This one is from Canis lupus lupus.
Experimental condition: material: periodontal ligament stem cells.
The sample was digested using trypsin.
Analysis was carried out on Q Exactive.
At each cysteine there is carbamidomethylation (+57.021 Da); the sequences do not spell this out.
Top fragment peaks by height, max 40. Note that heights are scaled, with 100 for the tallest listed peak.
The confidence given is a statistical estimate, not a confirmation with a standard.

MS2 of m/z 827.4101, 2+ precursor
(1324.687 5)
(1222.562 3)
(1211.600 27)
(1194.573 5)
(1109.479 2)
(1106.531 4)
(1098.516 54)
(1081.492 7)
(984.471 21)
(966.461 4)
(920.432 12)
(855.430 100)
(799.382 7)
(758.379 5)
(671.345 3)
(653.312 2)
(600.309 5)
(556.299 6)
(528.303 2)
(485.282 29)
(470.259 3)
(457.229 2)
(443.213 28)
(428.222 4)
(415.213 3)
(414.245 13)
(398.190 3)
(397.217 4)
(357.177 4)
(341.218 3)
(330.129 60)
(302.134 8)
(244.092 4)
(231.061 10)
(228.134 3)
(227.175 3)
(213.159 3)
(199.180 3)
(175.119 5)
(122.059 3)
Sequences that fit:
#1 DDVLLNEPSADAPAAR, near certain
Modifications: none
Elemental formula: C69H112N20O27
Theoretical neutral mass: 1652.8006 Da
Mass error: +3.1 ppm
Matched intensity: 94%
Bonds covered: 12 of 15
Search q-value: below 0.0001
Precursor neutral mass: 1652.806 Da
Order not fixed by the main ion series: P13-A15
Assignments:
ion	m/z
y(1)	175.119
internal LL-CO	199.180
internal VL	213.159
internal LL	227.175
internal LN	228.134
b(2)	231.061
internal NE	244.092
a(3)	302.134
b(3)	330.129
internal LLN	341.218
internal LNE	357.177
y(4)-NH3	397.217
y(4)	414.245
y(9)++	428.222
b(4)	443.213
internal LLNE	470.259
y(5)	485.282
a(5)	528.303
b(5)	556.299
y(6)	600.309
b(6)-NH3	653.312
y(7)	671.345
y(8)	758.379
b(7)	799.382
y(9)	855.430
y(10)-H2O	966.461
y(10)	984.471
y(11)-NH3	1081.492
y(11)	1098.516
y(12)-NH3	1194.573
y(12)	1211.600
b(12)-H2O	1222.562
y(13)	1324.687